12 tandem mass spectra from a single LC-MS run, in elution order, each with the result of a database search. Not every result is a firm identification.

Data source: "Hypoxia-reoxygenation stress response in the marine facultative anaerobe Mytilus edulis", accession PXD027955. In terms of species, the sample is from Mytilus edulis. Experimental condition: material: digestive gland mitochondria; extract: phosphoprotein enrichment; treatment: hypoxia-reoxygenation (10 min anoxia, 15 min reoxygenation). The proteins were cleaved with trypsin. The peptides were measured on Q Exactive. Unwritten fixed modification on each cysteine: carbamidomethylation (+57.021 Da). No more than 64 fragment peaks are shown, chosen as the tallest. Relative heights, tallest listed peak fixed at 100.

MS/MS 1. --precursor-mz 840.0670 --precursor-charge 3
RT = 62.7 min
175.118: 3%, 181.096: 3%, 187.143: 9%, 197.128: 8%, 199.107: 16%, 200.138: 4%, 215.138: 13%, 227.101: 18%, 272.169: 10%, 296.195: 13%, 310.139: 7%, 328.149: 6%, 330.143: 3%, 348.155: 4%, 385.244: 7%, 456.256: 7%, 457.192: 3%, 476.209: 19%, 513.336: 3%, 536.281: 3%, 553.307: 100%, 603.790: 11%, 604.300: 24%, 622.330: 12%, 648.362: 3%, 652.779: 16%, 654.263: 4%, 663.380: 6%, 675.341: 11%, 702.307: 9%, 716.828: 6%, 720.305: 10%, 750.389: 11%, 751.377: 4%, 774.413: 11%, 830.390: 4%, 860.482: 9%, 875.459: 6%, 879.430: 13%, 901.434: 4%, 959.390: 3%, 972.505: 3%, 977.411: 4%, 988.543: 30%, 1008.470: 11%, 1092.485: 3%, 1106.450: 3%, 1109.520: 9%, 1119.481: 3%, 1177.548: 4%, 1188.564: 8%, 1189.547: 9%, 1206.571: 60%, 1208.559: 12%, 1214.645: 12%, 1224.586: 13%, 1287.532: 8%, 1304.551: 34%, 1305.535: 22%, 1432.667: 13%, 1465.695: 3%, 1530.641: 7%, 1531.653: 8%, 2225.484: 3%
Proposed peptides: {"LTVAKPSYQPEPTEEQS[+79.9663]PPSPR": "99%"}
Fragment annotation: 175.118 [y1] | 181.096 [internal PT-H2O] | 187.143 [a2] | 197.128 [b2-H2O] | 199.107 [internal PT] | 200.138 [internal AK] | 215.138 [b2] | 227.101 [internal PE] | 272.169 [y2] | 296.195 [b3-H2O] | 310.139 [internal EPT-H2O] | 328.149 [internal EPT] | 330.143 [internal PSY-H2O] | 348.155 [internal PSY] | 385.244 [b4] | 456.256 [y4] | 457.192 [internal EPTE] | 476.209 [internal PSYQ] | 513.336 [b5] | 536.281 [y5-NH3] | 553.307 [y5] | 603.790 [y11-H3PO4++] | 622.330 [y6-H3PO4] | 652.779 [y11++] | 702.307 [internal PSYQPE] | 716.828 [y13-H3PO4++] | 720.305 [y6] | 750.389 [y7-H3PO4] | 860.482 [b8] | 879.430 [y8-H3PO4] | 959.390 [y8-H2O] | 977.411 [y8] | 988.543 [b9] | 1008.470 [y9-H3PO4] | 1106.450 [y9] | 1109.520 [y10-H3PO4] | 1206.571 [y11-H3PO4] | 1214.645 [b11] | 1287.532 [y11-NH3] | 1304.551 [y11] | 1432.667 [y13-H3PO4] | 1530.641 [y13] | 1531.653 [y13 M+1]

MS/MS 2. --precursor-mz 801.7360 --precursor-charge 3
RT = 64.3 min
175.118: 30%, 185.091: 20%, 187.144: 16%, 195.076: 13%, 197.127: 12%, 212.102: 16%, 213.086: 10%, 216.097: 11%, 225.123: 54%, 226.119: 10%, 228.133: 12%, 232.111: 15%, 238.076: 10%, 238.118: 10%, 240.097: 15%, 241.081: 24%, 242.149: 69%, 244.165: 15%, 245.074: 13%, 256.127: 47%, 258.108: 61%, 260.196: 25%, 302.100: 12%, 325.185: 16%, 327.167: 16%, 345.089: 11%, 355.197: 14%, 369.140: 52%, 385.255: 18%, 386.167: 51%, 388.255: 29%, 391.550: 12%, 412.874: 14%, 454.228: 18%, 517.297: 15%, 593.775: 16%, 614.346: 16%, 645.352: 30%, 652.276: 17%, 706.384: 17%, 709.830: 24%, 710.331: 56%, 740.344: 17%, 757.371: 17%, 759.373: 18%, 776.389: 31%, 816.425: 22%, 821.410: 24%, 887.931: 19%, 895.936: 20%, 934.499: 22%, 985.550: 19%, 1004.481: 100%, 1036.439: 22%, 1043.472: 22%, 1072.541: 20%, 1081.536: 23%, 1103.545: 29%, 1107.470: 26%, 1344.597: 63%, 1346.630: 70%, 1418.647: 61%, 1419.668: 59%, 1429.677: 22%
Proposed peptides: {"IQEQLTSQKNEVNNMQEQLK at M+1": "80%", "IQEQ[+0.9840]LTSQKNEVNNMQEQLK": "15%"}
The 1 Da shift has two readings: isotope or deamidation.
Fragment annotation (top candidate): 225.123 [b2-NH3] | 242.149 [b2] | 260.196 [y2] | 386.167 [internal QEQ] | 388.255 [y3] | 517.297 [y4] | 645.352 [y5] | 759.373 [y6-NH3] | 776.389 [y6] | 895.936 [y15++] | 1004.481 [y8] | 1103.545 [y9] | 1346.630 [y11]

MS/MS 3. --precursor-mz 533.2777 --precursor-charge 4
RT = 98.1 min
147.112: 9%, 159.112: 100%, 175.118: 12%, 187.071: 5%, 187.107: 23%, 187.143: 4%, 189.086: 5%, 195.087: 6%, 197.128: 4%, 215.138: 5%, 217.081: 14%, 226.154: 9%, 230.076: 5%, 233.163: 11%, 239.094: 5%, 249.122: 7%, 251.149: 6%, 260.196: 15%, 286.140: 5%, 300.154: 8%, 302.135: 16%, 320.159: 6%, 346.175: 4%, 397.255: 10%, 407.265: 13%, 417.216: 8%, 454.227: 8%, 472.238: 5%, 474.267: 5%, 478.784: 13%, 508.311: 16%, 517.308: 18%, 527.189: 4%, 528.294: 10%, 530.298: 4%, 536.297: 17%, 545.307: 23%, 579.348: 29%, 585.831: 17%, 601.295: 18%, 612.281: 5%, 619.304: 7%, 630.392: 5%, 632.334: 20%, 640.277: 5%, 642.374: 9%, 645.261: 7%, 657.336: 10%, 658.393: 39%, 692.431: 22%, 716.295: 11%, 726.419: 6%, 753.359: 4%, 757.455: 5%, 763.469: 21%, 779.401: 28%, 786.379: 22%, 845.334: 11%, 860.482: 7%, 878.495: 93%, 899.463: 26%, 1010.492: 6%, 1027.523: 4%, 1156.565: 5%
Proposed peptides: {"KPTFALVTDEQLEEMHLK at M+1": "99%"}
Fragment annotation: 147.112 [y1] | 226.154 [b2] | 260.196 [y2] | 320.159 [internal TFA] | 346.175 [internal PTF] | 397.255 [y3] | 474.267 [b4] | 517.308 [a5] | 527.189 [internal EEMH] | 528.294 [y4] | 530.298 [internal PTFAL] | 545.307 [b5] | 630.392 [a6] | 657.336 [y5] | 658.393 [b6] | 757.455 [b7] | 786.379 [y6] | 899.463 [y7] | 1010.492 [y8-NH3] | 1027.523 [y8] | 1156.565 [y9]

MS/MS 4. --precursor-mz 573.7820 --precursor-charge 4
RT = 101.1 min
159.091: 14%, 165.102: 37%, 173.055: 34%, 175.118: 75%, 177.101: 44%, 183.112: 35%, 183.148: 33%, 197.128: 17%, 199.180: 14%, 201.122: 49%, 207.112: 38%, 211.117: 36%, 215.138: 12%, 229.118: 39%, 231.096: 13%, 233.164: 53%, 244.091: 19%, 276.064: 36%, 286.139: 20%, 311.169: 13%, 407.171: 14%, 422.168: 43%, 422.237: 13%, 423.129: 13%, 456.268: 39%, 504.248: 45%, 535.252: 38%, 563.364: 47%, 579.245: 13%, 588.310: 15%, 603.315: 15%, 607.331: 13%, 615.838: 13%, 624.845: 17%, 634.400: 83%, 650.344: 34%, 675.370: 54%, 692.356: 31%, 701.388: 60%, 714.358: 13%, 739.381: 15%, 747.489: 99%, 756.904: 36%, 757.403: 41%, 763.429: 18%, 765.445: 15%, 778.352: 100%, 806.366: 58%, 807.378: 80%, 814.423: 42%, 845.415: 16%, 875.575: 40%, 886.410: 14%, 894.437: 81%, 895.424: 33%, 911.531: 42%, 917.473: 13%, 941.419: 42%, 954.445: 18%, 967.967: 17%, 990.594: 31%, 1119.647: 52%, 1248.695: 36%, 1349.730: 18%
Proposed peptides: {"LDGAFCDYTEEDKLAFLKR at M+1": "99%"}
Fragment annotation: 173.055 [internal DG] | 175.118 [y1] | 201.122 [a2] | 229.118 [b2] | 231.096 [internal TE] | 244.091 [internal DGA] | 276.064 [internal CD] | 286.139 [b3] | 423.129 [internal FCD] | 504.248 [b5] | 563.364 [y4] | 615.838 [y10-H2O++] | 624.845 [y10++] | 634.400 [y5] | 675.370 [y11++] | 747.489 [y6] | 756.904 [y12++] | 757.403 [y12++ M+1] | 814.423 [y13++] | 875.575 [y7] | 894.437 [y14++] | 967.967 [y15++] | 990.594 [y8] | 1119.647 [y9] | 1248.695 [y10] | 1349.730 [y11]

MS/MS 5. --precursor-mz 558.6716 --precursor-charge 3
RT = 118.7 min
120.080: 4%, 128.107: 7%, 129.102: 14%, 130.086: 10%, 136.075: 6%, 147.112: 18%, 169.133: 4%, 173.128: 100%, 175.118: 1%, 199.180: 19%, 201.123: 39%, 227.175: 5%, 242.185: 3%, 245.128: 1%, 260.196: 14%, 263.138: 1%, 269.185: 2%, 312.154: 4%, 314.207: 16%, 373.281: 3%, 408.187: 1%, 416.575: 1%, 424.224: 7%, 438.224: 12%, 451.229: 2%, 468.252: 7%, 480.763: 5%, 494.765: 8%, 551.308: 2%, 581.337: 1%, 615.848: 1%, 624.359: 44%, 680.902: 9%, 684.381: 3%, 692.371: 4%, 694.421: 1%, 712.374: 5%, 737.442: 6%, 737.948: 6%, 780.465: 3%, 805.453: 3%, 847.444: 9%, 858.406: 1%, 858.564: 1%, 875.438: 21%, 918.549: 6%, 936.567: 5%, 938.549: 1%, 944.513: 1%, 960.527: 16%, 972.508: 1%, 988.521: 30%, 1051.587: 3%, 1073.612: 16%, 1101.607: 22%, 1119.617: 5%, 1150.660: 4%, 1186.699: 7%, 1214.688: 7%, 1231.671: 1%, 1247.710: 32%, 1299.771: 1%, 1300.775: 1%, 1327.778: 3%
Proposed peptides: {"SILLPVDRPFYLLK": "99%"}
Fragment annotation: 120.080 [imm(F)] | 129.102 [y1-H2O] | 130.086 [y1-NH3] | 136.075 [imm(Y)] | 147.112 [y1] | 173.128 [a2] | 199.180 [internal IL-CO] | 201.123 [b2] | 227.175 [internal IL] | 242.185 [y2-H2O] | 245.128 [internal PF] | 260.196 [y2] | 312.154 [internal PVD] | 314.207 [b3] | 373.281 [y3] | 424.224 [internal FYL] | 468.252 [internal PVDR] | 615.848 [y10-NH3++] | 624.359 [y10++] | 680.902 [y11++] | 712.374 [internal PVDRPF] | 737.442 [y12++] | 737.948 [y12++ M+1] | 780.465 [y6] | 936.567 [y7] | 1051.587 [y8] | 1150.660 [y9] | 1247.710 [y10]

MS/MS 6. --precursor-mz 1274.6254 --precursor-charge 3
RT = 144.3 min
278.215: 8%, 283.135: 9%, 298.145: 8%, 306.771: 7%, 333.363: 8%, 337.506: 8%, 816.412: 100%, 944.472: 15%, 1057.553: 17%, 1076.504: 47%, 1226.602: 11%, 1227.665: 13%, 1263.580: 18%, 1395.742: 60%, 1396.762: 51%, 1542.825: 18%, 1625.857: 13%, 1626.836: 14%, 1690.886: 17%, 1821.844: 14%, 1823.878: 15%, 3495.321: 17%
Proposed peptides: {"WSTPPATVNAFYDPQTNQIM[+15.9949]FPAGILQPPFYHR at M+1": "45%", "W[+15.9949]STPPATVNAFYDPQTNQIMFPAGILQPPFYHR at M+1": "5%"}
Same sequence; the site is what is uncertain.
Fragment annotation (top candidate): 816.412 [y6] | 944.472 [y7] | 1057.553 [y8] | 1227.665 [y10] | 1395.742 [y12] | 1542.825 [y13] | 1625.857 [y14-CH4SO] | 1823.878 [b32++]

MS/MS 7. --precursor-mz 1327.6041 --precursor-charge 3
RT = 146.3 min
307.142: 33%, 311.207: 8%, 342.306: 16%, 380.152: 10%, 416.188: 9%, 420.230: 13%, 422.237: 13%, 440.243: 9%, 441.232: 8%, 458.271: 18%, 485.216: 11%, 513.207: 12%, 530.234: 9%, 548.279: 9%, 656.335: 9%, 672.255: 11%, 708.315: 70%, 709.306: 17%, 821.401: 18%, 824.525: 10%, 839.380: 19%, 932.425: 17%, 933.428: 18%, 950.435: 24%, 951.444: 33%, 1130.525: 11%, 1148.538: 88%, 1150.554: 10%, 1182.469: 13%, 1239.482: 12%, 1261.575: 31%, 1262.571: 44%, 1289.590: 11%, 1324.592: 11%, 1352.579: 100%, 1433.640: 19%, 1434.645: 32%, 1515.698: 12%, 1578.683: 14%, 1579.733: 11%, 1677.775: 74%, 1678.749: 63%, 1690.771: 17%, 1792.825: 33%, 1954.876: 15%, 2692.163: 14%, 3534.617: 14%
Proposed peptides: {"AVTDFFHNM[+15.9949]CLPGALTSFYNPFGNNPTEICQLCK at M+1": "90%"}
Fragment annotation: 307.142 [y2] | 420.230 [y3] | 441.232 [internal PTEI] | 530.234 [internal PFGNN] | 548.279 [y4] | 708.315 [y5] | 821.401 [y6] | 839.380 [y14++] | 932.425 [b8] | 933.428 [y7-NH3] | 950.435 [y7] | 951.444 [y7 M+1] | 1130.525 [y9-H2O] | 1148.538 [y9] | 1239.482 [b10] | 1262.571 [y10] | 1352.579 [b11] | 1433.640 [y12] | 1434.645 [y12 M+1] | 1515.698 [b27++] | 1677.775 [y14] | 1690.771 [b15] | 1954.876 [y16]

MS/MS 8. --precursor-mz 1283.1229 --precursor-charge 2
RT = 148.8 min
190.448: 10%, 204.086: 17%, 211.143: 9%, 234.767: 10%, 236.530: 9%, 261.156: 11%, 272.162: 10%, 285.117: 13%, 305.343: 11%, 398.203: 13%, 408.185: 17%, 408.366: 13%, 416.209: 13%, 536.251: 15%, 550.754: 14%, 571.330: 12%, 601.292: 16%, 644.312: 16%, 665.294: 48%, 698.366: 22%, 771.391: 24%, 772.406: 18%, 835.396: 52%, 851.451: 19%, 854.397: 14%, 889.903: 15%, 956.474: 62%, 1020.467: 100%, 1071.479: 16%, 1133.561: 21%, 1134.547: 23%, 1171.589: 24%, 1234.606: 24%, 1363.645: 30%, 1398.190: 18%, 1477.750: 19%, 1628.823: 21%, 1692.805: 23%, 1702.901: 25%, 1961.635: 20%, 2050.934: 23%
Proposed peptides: {"AGSSLVDLESELETIGQGIEQM[+15.9949]NK at M+1": "90%"}
Fragment annotation: 261.156 [y2] | 272.162 [internal TIG] | 285.117 [b4-H2O] | 398.203 [b5-H2O] | 408.185 [y3] | 416.209 [b5] | 536.251 [y4] | 601.292 [y5-CH4SO] | 665.294 [y5] | 835.396 [y7] | 956.474 [y9-CH4SO] | 1020.467 [y9] | 1133.561 [y10] | 1234.606 [y11] | 1363.645 [y12] | 1692.805 [y15]

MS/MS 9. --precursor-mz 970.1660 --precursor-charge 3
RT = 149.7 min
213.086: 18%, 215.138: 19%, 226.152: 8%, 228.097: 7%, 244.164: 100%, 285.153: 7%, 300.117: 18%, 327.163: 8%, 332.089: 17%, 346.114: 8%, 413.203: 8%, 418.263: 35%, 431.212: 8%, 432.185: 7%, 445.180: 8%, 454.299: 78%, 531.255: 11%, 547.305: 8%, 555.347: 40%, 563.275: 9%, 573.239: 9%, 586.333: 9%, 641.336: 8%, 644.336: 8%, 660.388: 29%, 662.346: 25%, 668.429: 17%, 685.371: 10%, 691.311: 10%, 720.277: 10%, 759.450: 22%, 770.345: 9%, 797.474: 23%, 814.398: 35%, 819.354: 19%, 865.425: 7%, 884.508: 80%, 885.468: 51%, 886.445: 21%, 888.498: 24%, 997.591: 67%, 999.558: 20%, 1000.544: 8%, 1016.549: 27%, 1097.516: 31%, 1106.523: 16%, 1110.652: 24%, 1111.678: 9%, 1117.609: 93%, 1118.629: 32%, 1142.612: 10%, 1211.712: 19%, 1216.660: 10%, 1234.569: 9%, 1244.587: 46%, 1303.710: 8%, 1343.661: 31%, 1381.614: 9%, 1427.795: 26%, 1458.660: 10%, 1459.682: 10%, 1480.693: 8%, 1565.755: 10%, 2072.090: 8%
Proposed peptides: {"GISSAFVCQGVQM[+15.9949]VSETLISEITPLPK at M+1": "99%"}
Fragment annotation: 226.152 [y2-H2O] | 244.164 [y2] | 285.153 [internal QGV] | 327.163 [b4-H2O] | 346.114 [internal CQG] | 431.212 [internal SETL] | 445.180 [internal VCQG] | 454.299 [y4] | 555.347 [y5] | 563.275 [b6] | 644.336 [b7-H2O] | 662.346 [b7] | 668.429 [y6] | 797.474 [y7] | 884.508 [y8] | 997.591 [y9] | 1106.523 [b11] | 1110.652 [y10] | 1211.712 [y11] | 1234.569 [b12] | 1381.614 [b13] | 1427.795 [y13] | 1480.693 [b14]

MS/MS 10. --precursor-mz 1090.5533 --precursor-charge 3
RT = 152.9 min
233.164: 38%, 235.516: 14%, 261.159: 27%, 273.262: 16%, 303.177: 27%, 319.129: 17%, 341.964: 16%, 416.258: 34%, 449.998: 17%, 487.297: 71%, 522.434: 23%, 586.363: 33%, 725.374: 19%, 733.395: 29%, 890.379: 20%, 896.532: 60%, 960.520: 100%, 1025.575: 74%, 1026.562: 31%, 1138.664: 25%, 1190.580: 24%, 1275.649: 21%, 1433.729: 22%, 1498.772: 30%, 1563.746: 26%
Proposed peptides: {"FLGNPNNITHLDLSGIECALENLM[+15.9949]VALQR at M+1": "85%"}
Fragment annotation: 233.164 [a2] | 261.159 [b2] | 303.177 [y2] | 416.258 [y3] | 487.297 [y4] | 586.363 [y5] | 725.374 [b13++] | 733.395 [y6] | 896.532 [y8-CH4SO] | 960.520 [y8] | 1025.575 [y9-CH4SO] | 1433.729 [y12]

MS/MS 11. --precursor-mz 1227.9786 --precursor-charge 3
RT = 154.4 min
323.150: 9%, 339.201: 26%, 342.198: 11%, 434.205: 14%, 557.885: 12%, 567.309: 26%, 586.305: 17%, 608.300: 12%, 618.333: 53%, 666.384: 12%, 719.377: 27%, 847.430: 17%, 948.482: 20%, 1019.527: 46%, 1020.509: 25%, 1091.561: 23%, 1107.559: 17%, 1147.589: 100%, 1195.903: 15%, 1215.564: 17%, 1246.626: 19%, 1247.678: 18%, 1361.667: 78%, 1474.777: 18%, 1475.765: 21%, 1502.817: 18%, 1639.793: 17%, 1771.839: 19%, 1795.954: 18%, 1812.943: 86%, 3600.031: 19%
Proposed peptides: {"LTIEEILTNTDSYYIVPQLIDVGAATQTPFAQR at M+1": "85%"}
Fragment annotation: 339.201 [internal PQL] | 342.198 [internal LID] | 567.309 [internal PQLID] | 586.305 [b5] | 618.333 [y5] | 719.377 [y6] | 847.430 [y7] | 948.482 [y8] | 1019.527 [y9] | 1147.589 [y11] | 1246.626 [y12] | 1361.667 [y13] | 1474.777 [y14] | 1812.943 [y17]

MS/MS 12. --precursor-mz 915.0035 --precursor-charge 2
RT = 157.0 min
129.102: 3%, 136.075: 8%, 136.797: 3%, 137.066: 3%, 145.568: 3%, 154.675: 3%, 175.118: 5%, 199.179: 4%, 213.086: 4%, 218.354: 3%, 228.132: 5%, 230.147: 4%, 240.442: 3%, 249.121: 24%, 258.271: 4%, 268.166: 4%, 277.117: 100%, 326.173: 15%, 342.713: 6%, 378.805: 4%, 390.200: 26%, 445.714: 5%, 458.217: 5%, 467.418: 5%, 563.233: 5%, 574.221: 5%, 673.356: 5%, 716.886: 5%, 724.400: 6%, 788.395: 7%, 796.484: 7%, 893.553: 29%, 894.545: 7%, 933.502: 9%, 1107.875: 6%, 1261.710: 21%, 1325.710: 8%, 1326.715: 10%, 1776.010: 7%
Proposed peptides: {"FELIPDLLYAFLVM[+15.9949]K at M+1": "55%"}
Fragment annotation: 129.102 [y1-H2O] | 136.075 [imm(Y)] | 213.086 [internal PD] | 249.121 [a2] | 277.117 [b2] | 326.173 [internal IPD] | 390.200 [b3] | 673.356 [internal PDLLYA] | 724.400 [y6] | 1325.710 [y11] | 1326.715 [y11 M+1]